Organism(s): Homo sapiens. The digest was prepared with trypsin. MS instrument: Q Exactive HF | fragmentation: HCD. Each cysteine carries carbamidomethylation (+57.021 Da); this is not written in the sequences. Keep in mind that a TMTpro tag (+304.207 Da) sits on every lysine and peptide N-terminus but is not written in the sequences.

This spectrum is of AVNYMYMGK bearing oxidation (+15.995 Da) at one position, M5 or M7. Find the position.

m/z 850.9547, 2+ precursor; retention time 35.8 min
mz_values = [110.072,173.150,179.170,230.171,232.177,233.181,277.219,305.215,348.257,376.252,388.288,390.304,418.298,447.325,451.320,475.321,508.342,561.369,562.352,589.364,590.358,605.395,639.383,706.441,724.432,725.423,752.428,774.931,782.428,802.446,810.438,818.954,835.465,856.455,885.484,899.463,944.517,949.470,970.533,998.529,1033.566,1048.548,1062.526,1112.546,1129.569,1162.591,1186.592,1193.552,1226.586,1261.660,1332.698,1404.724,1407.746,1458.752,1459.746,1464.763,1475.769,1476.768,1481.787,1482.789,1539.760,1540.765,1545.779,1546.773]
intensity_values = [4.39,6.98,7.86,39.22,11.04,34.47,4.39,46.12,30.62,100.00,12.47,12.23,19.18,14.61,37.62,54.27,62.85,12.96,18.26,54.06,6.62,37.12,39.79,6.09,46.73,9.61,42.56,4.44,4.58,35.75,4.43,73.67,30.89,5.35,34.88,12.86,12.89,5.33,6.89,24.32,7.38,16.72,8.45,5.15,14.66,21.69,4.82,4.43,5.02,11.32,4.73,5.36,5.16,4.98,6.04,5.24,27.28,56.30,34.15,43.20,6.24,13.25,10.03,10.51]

Fits M5, not M7: y3 at 639.383, y4 at 802.446 and b5 at 899.463. Assigned site M5: AVNYM[+15.9949]YMGK.

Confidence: 0.99
Fragment ions: whole tag = 305.22 | a1 = 348.26 | b1 = 376.25 | a2 = 447.33 | y1 = 451.32 | b2 = 475.32 | y2 = 508.34 | a3 = 561.37 | b3 = 589.36 | y3 = 639.38 | a4 = 724.43 | b4 = 752.43 | y4 = 802.45 | p-CH4SO^2 = 818.95 | b5-CH4SO = 835.47 | y5-CH4SO = 885.48 | b5 = 899.46 | b6-CH4SO = 998.53 | y6-CH4SO = 1048.55 | b6 = 1062.53 | y6 = 1112.55 | b7-CH4SO = 1129.57 | y7-CH4SO = 1162.59 | b8-CH4SO = 1186.59 | y7 = 1226.59 | y8-CH4SO = 1261.66